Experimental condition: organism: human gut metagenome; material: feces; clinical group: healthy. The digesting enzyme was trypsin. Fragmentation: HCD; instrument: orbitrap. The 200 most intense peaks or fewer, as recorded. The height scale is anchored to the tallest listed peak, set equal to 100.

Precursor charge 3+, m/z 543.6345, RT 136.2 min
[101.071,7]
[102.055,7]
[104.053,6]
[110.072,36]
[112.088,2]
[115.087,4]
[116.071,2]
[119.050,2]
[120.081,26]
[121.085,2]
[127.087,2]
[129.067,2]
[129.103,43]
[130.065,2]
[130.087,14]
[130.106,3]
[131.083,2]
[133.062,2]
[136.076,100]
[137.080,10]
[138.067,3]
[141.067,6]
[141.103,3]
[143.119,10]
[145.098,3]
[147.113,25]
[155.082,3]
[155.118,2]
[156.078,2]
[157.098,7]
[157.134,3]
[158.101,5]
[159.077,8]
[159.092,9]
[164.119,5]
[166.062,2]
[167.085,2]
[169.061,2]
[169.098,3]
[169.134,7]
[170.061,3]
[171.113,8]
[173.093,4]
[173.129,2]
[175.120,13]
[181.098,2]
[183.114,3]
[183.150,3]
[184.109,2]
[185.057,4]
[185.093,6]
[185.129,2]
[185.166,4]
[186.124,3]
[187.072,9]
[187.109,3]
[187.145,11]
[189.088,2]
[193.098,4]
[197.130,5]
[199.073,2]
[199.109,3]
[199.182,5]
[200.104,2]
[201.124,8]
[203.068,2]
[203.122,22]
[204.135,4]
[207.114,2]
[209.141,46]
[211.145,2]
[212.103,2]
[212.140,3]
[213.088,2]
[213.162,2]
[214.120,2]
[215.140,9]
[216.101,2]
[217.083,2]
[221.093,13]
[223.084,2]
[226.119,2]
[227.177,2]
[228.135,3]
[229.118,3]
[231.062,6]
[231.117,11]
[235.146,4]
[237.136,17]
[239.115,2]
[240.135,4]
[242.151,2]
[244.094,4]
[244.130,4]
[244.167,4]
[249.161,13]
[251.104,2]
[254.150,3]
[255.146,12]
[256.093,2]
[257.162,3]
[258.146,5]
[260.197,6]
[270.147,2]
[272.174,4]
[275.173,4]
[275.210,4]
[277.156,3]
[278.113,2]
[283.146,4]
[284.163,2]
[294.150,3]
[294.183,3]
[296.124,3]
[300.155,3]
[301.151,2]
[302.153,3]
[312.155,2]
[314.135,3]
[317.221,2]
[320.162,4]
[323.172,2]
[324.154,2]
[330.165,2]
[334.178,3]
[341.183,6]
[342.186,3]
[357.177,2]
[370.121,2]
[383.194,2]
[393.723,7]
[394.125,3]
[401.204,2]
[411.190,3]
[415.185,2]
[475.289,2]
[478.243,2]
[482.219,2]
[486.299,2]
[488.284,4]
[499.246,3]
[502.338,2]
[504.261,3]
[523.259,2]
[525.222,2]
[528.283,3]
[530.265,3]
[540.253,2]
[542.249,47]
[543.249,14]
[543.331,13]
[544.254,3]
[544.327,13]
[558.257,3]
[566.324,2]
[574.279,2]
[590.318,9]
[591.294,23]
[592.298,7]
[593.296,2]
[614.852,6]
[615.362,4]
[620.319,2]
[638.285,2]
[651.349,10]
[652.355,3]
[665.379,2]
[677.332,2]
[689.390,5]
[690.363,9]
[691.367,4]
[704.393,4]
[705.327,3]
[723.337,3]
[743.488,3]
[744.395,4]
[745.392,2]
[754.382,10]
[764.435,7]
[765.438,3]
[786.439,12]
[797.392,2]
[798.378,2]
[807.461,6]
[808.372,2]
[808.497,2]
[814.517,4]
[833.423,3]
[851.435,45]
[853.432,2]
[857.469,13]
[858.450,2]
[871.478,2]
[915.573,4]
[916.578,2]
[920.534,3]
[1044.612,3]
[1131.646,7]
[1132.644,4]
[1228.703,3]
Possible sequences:
* ADLTPSETAQLNLKK (75%)
Precursor neutral mass: 1627.882 Da
Assignments:
  101.071 imm. Q
  102.055 imm. E
  129.103 y1-H2O
  130.087 y1-NH3
  130.106 y1-H2O 13C
  147.113 y1
  159.077 a2
  169.061 b2-H2O
  187.072 b2
  275.210 y2
  300.155 b3
  383.194 b4-H2O
  401.204 b4
  502.338 y4
  566.324 y10²⁺
  614.852 y11²⁺
  665.379 y12²⁺
  743.488 y6
  814.517 y7
  915.573 y8
  916.578 y8 13C
  1044.612 y9
  1131.646 y10
  1132.644 y10 13C
  1228.703 y11